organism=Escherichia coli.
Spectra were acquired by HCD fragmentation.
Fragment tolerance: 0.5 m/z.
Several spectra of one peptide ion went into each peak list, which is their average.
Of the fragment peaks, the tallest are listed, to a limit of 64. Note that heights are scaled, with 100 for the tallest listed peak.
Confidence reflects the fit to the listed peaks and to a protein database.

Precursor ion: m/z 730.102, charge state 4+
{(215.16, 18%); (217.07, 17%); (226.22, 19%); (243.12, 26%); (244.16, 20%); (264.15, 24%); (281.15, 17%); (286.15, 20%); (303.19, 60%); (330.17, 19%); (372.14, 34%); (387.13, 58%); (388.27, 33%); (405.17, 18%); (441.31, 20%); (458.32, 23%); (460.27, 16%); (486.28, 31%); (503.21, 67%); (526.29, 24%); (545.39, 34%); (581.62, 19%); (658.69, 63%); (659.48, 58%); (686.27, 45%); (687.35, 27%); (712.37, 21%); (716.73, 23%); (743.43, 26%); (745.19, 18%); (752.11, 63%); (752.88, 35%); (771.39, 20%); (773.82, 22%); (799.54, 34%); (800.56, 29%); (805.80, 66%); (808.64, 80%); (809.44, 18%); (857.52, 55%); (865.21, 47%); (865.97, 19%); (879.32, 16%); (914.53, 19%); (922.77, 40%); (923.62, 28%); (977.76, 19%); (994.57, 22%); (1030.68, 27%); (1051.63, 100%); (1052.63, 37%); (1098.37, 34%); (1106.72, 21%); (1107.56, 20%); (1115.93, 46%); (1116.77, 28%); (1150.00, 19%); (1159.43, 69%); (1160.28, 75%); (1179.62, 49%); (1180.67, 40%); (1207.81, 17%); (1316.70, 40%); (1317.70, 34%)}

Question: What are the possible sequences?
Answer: GMESVPSGGGSQDIIADHQGHQAIIEQR
Confidence: very high
Close rivals: nothing close

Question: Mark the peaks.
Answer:
y2+ +QR	303.19
y4+ +IE	545.39
y7+ +QAI	857.52
y8+ +H	994.57
y9+ +G	1051.63
y9++	526.29
y10+ +Q	1179.62
y11+ +H	1316.70
y13++ +AD	752.11
y14++ +I	808.64
y15++ +I	865.21
y16++ +D	922.77
y21++	1115.93
y22++ +S	1159.43
y23++ +P	1207.81
y23+++	805.80
b4+	405.17
y2-NH3+	286.15
y6-NH3+	712.37
y21-H2O++	1106.72
b4-H2O+	387.13
y9+ M+1	1052.63
y10+ M+1	1180.67
y11+ M+1	1317.70